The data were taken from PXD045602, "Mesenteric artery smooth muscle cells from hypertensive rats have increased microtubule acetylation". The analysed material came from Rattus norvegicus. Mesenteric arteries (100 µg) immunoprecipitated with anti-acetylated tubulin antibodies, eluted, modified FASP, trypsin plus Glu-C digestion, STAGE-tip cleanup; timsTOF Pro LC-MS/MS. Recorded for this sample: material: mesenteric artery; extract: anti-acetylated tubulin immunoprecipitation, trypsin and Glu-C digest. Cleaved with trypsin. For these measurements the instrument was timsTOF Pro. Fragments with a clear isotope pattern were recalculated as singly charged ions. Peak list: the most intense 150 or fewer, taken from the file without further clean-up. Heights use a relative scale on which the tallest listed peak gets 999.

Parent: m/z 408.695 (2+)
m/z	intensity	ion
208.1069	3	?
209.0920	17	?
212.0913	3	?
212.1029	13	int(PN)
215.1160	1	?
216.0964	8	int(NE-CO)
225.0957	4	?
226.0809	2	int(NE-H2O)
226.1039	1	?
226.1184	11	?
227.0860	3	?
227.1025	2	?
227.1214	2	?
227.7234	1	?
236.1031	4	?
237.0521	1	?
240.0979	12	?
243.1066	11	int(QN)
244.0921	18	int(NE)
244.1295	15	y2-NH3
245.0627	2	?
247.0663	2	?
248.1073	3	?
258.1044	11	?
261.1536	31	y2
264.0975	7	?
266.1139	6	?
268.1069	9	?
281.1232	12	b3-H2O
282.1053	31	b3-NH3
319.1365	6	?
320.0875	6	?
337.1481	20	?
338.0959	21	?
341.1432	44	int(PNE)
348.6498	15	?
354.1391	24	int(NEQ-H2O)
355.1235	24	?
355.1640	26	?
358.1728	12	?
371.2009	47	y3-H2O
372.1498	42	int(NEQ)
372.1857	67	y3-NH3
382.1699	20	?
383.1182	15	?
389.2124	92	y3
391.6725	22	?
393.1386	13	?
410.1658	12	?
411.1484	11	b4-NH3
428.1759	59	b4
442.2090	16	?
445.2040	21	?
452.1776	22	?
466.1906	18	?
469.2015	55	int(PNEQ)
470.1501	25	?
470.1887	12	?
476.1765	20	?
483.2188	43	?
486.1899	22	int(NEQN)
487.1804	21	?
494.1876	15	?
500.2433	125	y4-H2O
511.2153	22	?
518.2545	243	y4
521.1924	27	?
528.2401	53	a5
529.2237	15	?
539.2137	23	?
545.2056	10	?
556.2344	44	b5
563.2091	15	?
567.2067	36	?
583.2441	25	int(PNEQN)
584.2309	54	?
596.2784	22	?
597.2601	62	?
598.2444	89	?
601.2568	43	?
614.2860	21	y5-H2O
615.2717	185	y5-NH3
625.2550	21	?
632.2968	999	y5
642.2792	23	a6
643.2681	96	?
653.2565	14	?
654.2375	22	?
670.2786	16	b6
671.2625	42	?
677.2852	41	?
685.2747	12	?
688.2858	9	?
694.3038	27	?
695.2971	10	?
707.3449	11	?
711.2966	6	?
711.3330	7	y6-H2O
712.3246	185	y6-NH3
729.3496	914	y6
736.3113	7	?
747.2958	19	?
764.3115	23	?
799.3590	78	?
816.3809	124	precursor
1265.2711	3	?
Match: SPNEQNK - very high, 99%
Molecular formula: C32H53N11O14
Calculated monoisotopic mass: 815.3773 Da
Matched intensity: 72%
From protein: Glutamyl endopeptidase (sspA, P0C1U8)
Protein positions: 168-174
Species: Staphylococcus aureus
Residues the ladder does not order: none